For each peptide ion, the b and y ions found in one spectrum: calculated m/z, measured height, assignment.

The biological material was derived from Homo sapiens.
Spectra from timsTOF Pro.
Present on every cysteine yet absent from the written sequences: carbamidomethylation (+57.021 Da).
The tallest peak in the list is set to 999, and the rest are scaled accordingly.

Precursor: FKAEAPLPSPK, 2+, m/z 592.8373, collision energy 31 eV
244.166 : 559 [y2]; 276.171 : 397 [b2]; 331.198 : 304 [y3]; 347.208 : 242 [b3]; 428.250 : 906 [y4]; 476.250 : 304 [b4]; 547.287 : 372 [b5]; 638.387 : 583 [y6];
644.340 : 130 [b6]; 709.424 : 720 [y7]; 757.424 : 205 [b7]; 838.467 : 416 [y8]; 854.477 : 118 [b8]; 909.504 : 999 [y9]; 941.509 : 118 [b9]; 1037.599 : 56 [y10]

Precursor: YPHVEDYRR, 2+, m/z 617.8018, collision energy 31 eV
398.182 : 644 [b3]; 494.283 : 999 [y3]; 497.251 : 951 [b4]; 609.310 : 387 [y4]; 626.293 : 838 [b5]; 738.353 : 790 [y5]; 741.320 : 758 [b6]; 837.421 : 548 [y6];
974.480 : 774 [y7]; 1060.485 : 677 [b8]

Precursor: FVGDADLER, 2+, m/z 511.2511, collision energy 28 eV
247.144 : 362 [b2]; 304.162 : 307 [y2]; 304.166 : 151 [b3]; 417.246 : 215 [y3]; 490.230 : 188 [b5]; 532.273 : 298 [y4]; 603.310 : 999 [y5]; 718.337 : 142 [y6];
718.341 : 605 [b7]; 775.358 : 825 [y7]; 874.427 : 225 [y8]

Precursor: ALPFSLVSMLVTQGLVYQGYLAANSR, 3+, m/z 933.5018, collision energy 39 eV
262.151 : 273 [y2]; 376.194 : 313 [y3]; 429.250 : 174 [b4]; 447.231 : 999 [y4]; 490.251 : 224 [y9^2+]; 516.282 : 239 [b5]; 518.268 : 656 [y5]; 571.783 : 179 [y10^2+];
621.317 : 298 [y11^2+]; 629.366 : 298 [b6]; 631.352 : 437 [y6]; 706.370 : 328 [y13^2+]; 728.434 : 194 [b7]; 794.416 : 55 [y7]; 815.466 : 229 [b8]; 820.923 : 99 [y15^2+];
851.437 : 467 [y8]; 870.457 : 278 [y16^2+]; 946.507 : 45 [b9]; 979.496 : 214 [y9]; 1059.591 : 55 [b10]; 1142.559 : 323 [y10]; 1158.659 : 99 [b11]; 1241.627 : 517 [y11];
1259.707 : 164 [b12]; 1387.765 : 104 [b13]; 1411.733 : 109 [y13]; 1539.791 : 104 [y14]; 1557.871 : 373 [b15]; 1640.839 : 328 [y15]; 1656.939 : 124 [b16]

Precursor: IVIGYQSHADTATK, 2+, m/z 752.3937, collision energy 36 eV
213.160 : 999 [b2]; 319.198 : 608 [y3]; 383.265 : 773 [b4]; 420.245 : 515 [y4]; 535.272 : 546 [y5]; 546.329 : 433 [b5]; 606.309 : 824 [y6]; 674.387 : 556 [b6];
743.368 : 93 [y7]; 830.400 : 608 [y8]; 898.478 : 474 [b8]; 958.459 : 834 [y9]; 969.515 : 453 [b9]; 1084.542 : 350 [b10]; 1121.522 : 93 [y10]; 1178.544 : 566 [y11];
1185.590 : 113 [b11]; 1256.627 : 103 [b12]; 1291.628 : 371 [y12]

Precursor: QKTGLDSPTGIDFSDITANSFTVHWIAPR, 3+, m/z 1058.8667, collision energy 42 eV
358.208 : 131 [b3]; 642.372 : 552 [y5]; 643.341 : 999 [b6]; 664.349 : 605 [y11^2+]; 730.373 : 710 [b7]; 779.431 : 118 [y6]; 979.547 : 394 [y8]; 1126.616 : 118 [y9];
1213.648 : 171 [y10]; 1223.114 : 539 [y22^2+]; 1267.114 : 263 [b24^2+]; 1459.720 : 697 [y27^2+]; 1499.775 : 145 [y13]

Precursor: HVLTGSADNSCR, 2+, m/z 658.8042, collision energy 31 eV
237.135 : 999 [b2]; 350.219 : 433 [b3]; 451.266 : 240 [b4]; 508.288 : 229 [b5]; 536.225 : 500 [y4]; 595.320 : 168 [b6]; 651.252 : 122 [y5]; 722.289 : 46 [y6];
781.384 : 102 [b8]; 809.321 : 240 [y7]; 866.342 : 515 [y8]; 967.390 : 550 [y9]; 982.459 : 265 [b10]; 1080.474 : 683 [y10]; 1142.490 : 184 [b11]; 1179.542 : 255 [y11]

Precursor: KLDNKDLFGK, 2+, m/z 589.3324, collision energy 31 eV
351.203 : 691 [y3]; 357.213 : 786 [b3]; 464.287 : 999 [y4]; 579.314 : 213 [y5]; 599.351 : 96 [b5]; 707.409 : 96 [y6]; 714.378 : 191 [b6]; 821.452 : 521 [y7];
936.479 : 414 [y8]; 974.531 : 574 [b8]; 1031.552 : 563 [b9]; 1049.563 : 819 [y9]

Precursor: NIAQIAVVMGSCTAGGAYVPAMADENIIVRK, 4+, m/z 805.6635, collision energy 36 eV
228.134 : 356 [b2]; 427.230 : 495 [b4]; 540.314 : 513 [b5]; 611.351 : 191 [b6]; 871.536 : 304 [y7]; 1140.559 : 999 [y22^2+]; 1206.079 : 348 [y23^2+]; 1255.614 : 530 [y24^2+];
1340.666 : 382 [y26^2+]; 1397.208 : 313 [y27^2+]

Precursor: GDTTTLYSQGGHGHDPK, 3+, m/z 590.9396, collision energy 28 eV
244.166 : 879 [y2]; 359.193 : 580 [y3]; 402.691 : 521 [y8^2+]; 466.720 : 683 [y9^2+]; 496.251 : 410 [y4]; 510.236 : 999 [y10^2+]; 553.273 : 230 [y5]; 591.768 : 845 [y11^2+];
609.773 : 384 [b12^2+]; 638.284 : 367 [b13^2+]; 648.310 : 324 [y12^2+]; 690.332 : 461 [y6]; 698.834 : 77 [y13^2+]; 747.353 : 265 [y7]; 749.358 : 401 [y14^2+]; 804.375 : 521 [y8];
932.433 : 265 [y9]; 1019.465 : 376 [y10]; 1182.529 : 350 [y11]; 1218.539 : 299 [b12]; 1295.613 : 248 [y12]

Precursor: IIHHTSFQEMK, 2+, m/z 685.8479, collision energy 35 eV
278.153 : 524 [y2]; 364.234 : 585 [b3]; 407.196 : 621 [y3]; 501.293 : 987 [b4]; 535.254 : 122 [y4]; 602.341 : 840 [b5]; 682.323 : 256 [y5]; 689.373 : 110 [b6];
769.355 : 682 [y6]; 870.403 : 999 [y7]; 964.500 : 767 [b8]; 1007.461 : 926 [y8]; 1093.542 : 487 [b9]; 1144.520 : 451 [y9]; 1224.583 : 439 [b10]

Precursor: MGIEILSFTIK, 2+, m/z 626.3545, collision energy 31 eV
260.197 : 449 [y2]; 302.153 : 693 [b3]; 361.245 : 92 [y3]; 431.196 : 102 [b4]; 508.313 : 265 [y4]; 544.280 : 683 [b5]; 595.345 : 999 [y5]; 657.364 : 102 [b6];
708.429 : 744 [y6]; 821.513 : 805 [y7]; 950.556 : 560 [y8]; 1063.640 : 255 [y9]; 1120.661 : 347 [y10]